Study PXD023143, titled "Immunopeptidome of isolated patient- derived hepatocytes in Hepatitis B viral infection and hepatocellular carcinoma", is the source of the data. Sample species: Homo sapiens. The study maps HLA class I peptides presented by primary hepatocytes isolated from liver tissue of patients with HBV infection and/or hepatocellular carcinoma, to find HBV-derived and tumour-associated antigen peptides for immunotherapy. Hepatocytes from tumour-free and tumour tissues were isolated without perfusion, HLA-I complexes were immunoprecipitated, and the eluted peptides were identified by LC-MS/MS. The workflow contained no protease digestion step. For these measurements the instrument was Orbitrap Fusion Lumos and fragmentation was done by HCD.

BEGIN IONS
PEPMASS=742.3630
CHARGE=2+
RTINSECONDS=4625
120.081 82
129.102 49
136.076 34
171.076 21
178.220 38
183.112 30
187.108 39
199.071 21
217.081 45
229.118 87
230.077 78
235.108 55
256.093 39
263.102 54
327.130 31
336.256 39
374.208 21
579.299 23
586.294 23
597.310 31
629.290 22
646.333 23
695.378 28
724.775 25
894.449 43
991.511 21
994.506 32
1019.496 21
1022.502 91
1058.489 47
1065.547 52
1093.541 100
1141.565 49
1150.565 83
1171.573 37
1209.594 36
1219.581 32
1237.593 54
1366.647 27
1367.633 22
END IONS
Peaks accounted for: y9 at 994.51, y10 +F at 1141.57, b2 +DN at 230.08, b5 +IFR at 646.33, b7 +FT at 894.45, b8 +Q at 1022.50, b9 +A at 1093.54, b10 +G at 1150.57, b11 +S at 1237.59, b12 +E at 1366.65, y2-H2O at 229.12, b11-H2O at 1219.58, a9 at 1065.55, a11 at 1209.59, int SE-H2O at 199.07, int SE at 217.08, immonium F at 120.08
Leading candidate: DNIFRFTQAGSEV
How sure: confident, 99%
Modified residues: none
Elemental formula: C65H98N18O22
Bond coverage: 10 of 12
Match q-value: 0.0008
From protein: ATP synthase F(1) complex subunit beta, mitochondrial (ATP5F1B, P06576)
Species: Homo sapiens
Measured neutral mass: 1482.711 Da
Order not shown by the fragments: D1-N2, F6-T7